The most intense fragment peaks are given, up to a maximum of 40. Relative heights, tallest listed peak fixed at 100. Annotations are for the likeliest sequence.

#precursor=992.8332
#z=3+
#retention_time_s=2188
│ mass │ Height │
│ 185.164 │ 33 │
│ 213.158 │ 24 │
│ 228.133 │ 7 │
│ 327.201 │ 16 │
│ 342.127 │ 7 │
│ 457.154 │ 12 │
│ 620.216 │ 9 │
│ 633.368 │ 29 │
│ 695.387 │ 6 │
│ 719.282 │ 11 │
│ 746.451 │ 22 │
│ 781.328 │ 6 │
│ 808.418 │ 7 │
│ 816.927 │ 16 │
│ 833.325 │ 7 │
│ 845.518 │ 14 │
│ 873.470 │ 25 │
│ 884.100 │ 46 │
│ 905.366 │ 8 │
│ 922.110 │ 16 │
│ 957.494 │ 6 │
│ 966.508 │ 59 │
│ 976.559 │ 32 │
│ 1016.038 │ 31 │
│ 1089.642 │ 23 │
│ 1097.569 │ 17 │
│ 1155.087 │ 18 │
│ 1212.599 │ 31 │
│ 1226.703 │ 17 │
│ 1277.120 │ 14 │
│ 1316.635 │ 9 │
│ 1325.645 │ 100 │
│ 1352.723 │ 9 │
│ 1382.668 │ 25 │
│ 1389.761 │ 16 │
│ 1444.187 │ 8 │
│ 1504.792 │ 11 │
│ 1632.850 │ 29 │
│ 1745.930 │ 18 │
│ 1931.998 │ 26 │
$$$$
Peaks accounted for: [(185.164, "a2"), (213.158, "b2"), (228.133, "IN internal"), (327.201, "b3"), (342.127, "PED internal"), (457.154, "PEDD internal"), (620.216, "PEDDY internal"), (633.368, "y5"), (695.387, "y11^2"), (719.282, "PEDDYV internal"), (746.451, "y6"), (808.418, "y13-NH3^2"), (816.927, "y13^2"), (845.518, "y7"), (873.470, "y14^2"), (884.100, "y21^3"), (922.110, "y22^3"), (957.494, "y15-H2O^2"), (966.508, "y15^2"), (976.559, "y8"), (1016.038, "y16^2"), (1089.642, "y9"), (1097.569, "y17^2"), (1155.087, "y18^2"), (1212.599, "y19^2"), (1226.703, "y10"), (1277.120, "y20^2"), (1316.635, "y21-H2O^2"), (1325.645, "y21^2"), (1382.668, "y22^2"), (1389.761, "y11"), (1504.792, "y12"), (1632.850, "y13"), (1745.930, "y14"), (1931.998, "y15")]
First choice: VINPEDDYVWIQDYHLMVLPTFLR
Estimated probability: 99%
Chemical formula: C140H206N32O38S
Precursor mass error: -3.8 ppm
Matched intensity: 95%
Bonds covered: 18 of 23
Neutral mass: 2975.478 Da
Termini: one end was not made by the enzyme

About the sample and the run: The sample comes from Arabidopsis thaliana. Protease: trypsin.